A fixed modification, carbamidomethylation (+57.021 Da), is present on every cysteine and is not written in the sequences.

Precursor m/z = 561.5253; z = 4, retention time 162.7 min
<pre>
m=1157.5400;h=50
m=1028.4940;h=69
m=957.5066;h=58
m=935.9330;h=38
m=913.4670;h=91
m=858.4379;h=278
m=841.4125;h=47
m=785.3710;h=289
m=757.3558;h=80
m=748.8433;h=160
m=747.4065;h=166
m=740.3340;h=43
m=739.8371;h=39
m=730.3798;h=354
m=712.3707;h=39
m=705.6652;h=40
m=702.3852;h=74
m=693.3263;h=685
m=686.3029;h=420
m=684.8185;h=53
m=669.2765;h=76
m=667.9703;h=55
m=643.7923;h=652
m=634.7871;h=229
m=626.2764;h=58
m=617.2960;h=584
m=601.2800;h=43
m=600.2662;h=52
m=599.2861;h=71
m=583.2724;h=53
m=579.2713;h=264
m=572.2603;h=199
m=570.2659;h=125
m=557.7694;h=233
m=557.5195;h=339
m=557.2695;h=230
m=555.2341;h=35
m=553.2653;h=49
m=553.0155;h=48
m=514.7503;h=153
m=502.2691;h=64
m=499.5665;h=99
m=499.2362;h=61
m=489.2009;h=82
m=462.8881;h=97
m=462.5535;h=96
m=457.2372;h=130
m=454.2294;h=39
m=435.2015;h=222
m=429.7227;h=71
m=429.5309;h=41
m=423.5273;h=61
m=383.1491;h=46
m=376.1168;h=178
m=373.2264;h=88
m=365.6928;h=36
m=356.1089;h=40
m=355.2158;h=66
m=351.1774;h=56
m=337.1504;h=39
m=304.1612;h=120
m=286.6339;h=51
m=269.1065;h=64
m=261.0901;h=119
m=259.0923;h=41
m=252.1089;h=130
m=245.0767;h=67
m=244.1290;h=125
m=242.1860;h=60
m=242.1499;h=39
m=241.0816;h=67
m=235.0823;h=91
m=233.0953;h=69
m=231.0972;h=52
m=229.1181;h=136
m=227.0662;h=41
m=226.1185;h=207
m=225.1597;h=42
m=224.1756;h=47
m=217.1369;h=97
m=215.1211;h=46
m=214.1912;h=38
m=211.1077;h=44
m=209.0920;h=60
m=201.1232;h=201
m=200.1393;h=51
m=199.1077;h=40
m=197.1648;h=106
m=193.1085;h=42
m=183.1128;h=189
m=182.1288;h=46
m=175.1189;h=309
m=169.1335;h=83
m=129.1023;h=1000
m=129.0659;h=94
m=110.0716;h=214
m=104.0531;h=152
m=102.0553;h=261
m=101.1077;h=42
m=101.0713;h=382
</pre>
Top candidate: KLMEDLQVEEDKVNHMER
Reliability: 99%
Alternative assignments: none found
Bond coverage: 17 of 17; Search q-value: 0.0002; Neutral mass: 2242.072 Da; Residues the ladder does not order: none
Ion assignments: {"101.0713": "immonium Q", "101.1077": "a1", "102.0553": "immonium E", "104.0531": "immonium M", "110.0716": "immonium H", "175.1189": "y1", "201.1232": "int(DL-CO)", "214.1912": "a2", "224.1756": "b2-H2O", "225.1597": "b2-NH3", "227.0662": "int(ED-H2O)", "229.1181": "int(DL)", "231.0972": "int(EE-CO)", "233.0953": "int(ME-CO)", "241.0816": "int(EE-H2O)", "242.1499": "int(LQ)", "242.1860": "b2", "244.1290": "int(DK)", "245.0767": "int(ED)", "252.1089": "int(NH)", "259.0923": "int(EE)", "261.0901": "int(ME)", "269.1065": "int(HM)", "286.6339": "y4²⁺", "304.1612": "y2", "351.1774": "int(VNH)", "355.2158": "b3-H2O", "365.6928": "b6²⁺", "373.2264": "b3", "376.1168": "int(MED)", "383.1491": "int(NHM)", "429.5309": "y10³⁺", "429.7227": "b7²⁺", "435.2015": "y3", "457.2372": "y7²⁺", "462.5535": "y11³⁺", "462.8881": "y11³⁺ M+1", "489.2009": "int(LMED)", "502.2691": "b4", "514.7503": "y8²⁺", "555.2341": "y4-NH3", "557.2695": "precursor-NH3⁴⁺", "557.5195": "precursor-NH3⁴⁺ M+1", "557.7694": "precursor-NH3⁴⁺ M+2", "570.2659": "y9-H2O²⁺", "572.2603": "y4", "579.2713": "y9²⁺", "599.2861": "b5-H2O", "600.2662": "b5-NH3", "617.2960": "b5", "634.7871": "y10-H2O²⁺", "643.7923": "y10²⁺", "667.9703": "y16³⁺", "669.2765": "y5-NH3", "684.8185": "y11-NH3²⁺", "686.3029": "y5", "693.3263": "y11²⁺", "702.3852": "a6", "705.6652": "y17³⁺", "712.3707": "b6-H2O", "730.3798": "b6", "748.8433": "y12-NH3²⁺", "757.3558": "y12²⁺", "785.3710": "y6", "841.4125": "b7-NH3", "858.4379": "b7", "913.4670": "y7", "935.9330": "y15²⁺", "957.5066": "b8", "1028.4940": "y8", "1157.5400": "y9"}

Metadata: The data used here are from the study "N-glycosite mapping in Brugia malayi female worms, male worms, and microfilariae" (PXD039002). The sample comes from Brugia malayi. Experimental condition: material: whole worms; time: adult male; treatment: PNGase F deglycosylation in 18O water; extract: total tryptic peptides (no enrichment). enzyme=trypsin. Acquisition instrument: Q Exactive.